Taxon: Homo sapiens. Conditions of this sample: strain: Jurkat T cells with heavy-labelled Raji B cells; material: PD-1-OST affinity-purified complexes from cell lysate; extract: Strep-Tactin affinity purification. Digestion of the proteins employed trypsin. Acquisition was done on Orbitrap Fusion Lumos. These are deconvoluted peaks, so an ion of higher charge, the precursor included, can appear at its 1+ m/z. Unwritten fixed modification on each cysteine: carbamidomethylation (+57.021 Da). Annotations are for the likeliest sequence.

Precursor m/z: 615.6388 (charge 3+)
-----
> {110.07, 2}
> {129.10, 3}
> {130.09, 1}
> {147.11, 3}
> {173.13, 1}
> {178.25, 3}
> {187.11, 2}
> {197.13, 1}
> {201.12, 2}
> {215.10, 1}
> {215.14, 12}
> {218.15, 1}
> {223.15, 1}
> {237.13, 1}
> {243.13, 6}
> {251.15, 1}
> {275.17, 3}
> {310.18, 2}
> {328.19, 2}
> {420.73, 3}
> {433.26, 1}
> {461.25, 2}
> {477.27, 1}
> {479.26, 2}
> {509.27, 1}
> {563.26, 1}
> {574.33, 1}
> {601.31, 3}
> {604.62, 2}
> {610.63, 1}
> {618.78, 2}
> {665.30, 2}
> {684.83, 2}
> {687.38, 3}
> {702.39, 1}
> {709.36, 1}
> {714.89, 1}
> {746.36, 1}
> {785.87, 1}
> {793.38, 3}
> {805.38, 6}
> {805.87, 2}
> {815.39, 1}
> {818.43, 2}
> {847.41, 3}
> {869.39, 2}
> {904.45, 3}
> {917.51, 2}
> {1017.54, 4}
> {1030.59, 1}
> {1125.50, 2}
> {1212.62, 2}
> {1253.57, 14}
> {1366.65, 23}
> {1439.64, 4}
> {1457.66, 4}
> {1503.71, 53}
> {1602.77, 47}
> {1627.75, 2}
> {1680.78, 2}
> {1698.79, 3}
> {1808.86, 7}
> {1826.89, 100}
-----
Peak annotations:
147.11,y1 +K
218.15,y2 +A
275.17,y3 +G
709.36,y6 +TWF
805.38,b6
785.87,b12++
1627.75,b13 +G
1698.79,b14 +A
129.10,y1-H2O
130.09,y1-NH3
201.12,y2-NH3
793.38,y7-NH3
805.87,b13-NH3++
1680.78,b14-H2O
Match: KDWLFDMVTTWFGAK
Match probability: 90%
Could also be: none
Elemental formula: C89H125N19O22S; Calculated mass: 1843.8967 Da; Mass error: -1.2 ppm; Backbone bonds with an ion: 5 of 14; Taxon: Homo sapiens; Residues whose order the peaks leave open: K1-D6, M7-T9, T10-F12